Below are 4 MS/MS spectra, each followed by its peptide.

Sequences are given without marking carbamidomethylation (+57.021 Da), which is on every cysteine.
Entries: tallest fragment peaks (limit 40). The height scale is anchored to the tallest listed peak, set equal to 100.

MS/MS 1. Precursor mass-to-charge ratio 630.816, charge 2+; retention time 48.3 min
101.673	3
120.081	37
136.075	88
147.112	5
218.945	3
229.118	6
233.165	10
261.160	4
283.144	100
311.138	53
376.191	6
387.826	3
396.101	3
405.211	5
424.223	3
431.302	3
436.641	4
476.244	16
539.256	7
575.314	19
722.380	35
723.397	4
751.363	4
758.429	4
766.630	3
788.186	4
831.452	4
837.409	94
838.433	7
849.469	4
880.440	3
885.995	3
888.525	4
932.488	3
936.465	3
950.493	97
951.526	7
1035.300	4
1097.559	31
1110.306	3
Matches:
1) YFIDFVARET, probability 0.99
Modifications: none
Intensity explained: 86%
Source protein: Kininogen-1 (KNG1, P01042)
Stretches of unproven order: R8-T10
Fragment annotation:
a(2)	283.144
y(8)	950.493
y(7)	837.409
Y immonium	136.075
b(2)	311.138
F immonium	120.081
y(6)	722.380
y(9)	1097.559
y(5)	575.314
y(4)	476.244
int FI-CO	233.165
int ID	229.118
y(3)	405.211
int FI	261.160
b(3)	424.223
y(8)-H2O	932.488

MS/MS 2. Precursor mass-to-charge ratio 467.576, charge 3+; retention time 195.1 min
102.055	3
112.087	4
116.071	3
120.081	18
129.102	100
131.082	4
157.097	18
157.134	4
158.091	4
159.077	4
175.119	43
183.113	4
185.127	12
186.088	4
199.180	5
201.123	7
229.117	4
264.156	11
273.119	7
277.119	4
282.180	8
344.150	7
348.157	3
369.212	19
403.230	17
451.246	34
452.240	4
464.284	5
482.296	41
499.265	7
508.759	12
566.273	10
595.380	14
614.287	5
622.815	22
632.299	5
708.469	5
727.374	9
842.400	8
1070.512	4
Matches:
1) [Carbamyl]-LLDDLRNDLDR, probability 0.99
Modifications: carbamylation on the N-terminus
Intensity explained: 60%
Source protein: Cytoskeleton-associated protein 4 (CKAP4, Q07065)
Stretches of unproven order: L5-R6, N7-D8, L9-D10
Fragment annotation:
a(1)	129.102
y(1)	175.119
y(7)(2+)	451.246
y(10)(2+)	622.815
b(1)	157.097
y(3)	403.230
y(8)(2+)	508.759
y(9)(2+)	566.273
y(2)-NH3	273.119
int DLRN	499.265
int LD-CO	201.123
y(5)	632.299
y(5)-H2O	614.287
y(1)-NH3	158.091
int LD	229.117
R-NH3 immonium	112.087

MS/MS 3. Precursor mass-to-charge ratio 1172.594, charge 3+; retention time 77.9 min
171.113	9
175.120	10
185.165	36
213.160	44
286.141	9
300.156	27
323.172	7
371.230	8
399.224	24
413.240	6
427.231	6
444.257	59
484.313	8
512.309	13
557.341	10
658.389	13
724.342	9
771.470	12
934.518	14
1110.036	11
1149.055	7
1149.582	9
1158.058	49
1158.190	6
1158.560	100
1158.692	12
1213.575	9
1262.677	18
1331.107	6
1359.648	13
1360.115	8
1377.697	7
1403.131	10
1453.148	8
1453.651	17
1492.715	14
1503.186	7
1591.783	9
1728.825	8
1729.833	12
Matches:
1) LVIGEVTSGGCQPPQTYHVDDTNLYLTIPTAR, probability 0.90
Modifications: only the fixed ones
Intensity explained: 47%
Source protein: Retinol-binding protein 3 (RBP3, P10745)
Stretches of unproven order: L1-V2, I3-E5, V6-Y25, P29-A31
Fragment annotation:
y(4)	444.257
b(2)	213.160
a(2)	185.165
int IGE	300.156
int VIGE	399.224
y(6)	658.389
b(5)	512.309
y(7)	771.470
y(1)	175.120
y(5)	557.341
int PPQTYH	724.342
int GEV	286.141
y(20)-NH3(2+)	1149.582
a(5)	484.313
int QPP	323.172
b(14)-H2O	1377.697
y(4)-NH3	427.231
int TIPT	413.240

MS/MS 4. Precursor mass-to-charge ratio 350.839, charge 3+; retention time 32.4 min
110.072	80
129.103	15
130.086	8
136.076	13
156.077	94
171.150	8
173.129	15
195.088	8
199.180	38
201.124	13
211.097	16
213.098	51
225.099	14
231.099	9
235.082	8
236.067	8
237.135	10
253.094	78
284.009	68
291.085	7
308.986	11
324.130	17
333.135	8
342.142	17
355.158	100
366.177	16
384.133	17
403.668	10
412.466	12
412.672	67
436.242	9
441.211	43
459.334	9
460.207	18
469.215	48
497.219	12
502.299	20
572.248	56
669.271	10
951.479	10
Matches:
1) LIDHMVQ[Deamidated]GH, probability 0.99
Modifications: deamidation on Q7
Intensity explained: 73%
Source protein: FGGY carbohydrate kinase domain-containing protein (FGGY, Q96C11)
Stretches of unproven order: none
Fragment annotation:
y(6)(2+)	355.158
y(1)	156.077
H immonium	110.072
int DH	253.094
y(7)(2+)	412.672
y(5)	572.248
y(2)	213.098
y(8)(2+)	469.215
y(4)	441.211
a(2)	199.180
y(8)-H2O(2+)	460.207
int DHM	384.133
y(3)	342.142
y(3)-H2O	324.130
int IDH	366.177
int DH-CO	225.099
int IDHM	497.219
y(7)-H2O(2+)	403.668
y(2)-H2O	195.088

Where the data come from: Sample origin: Homo sapiens. Fragmented using HCD.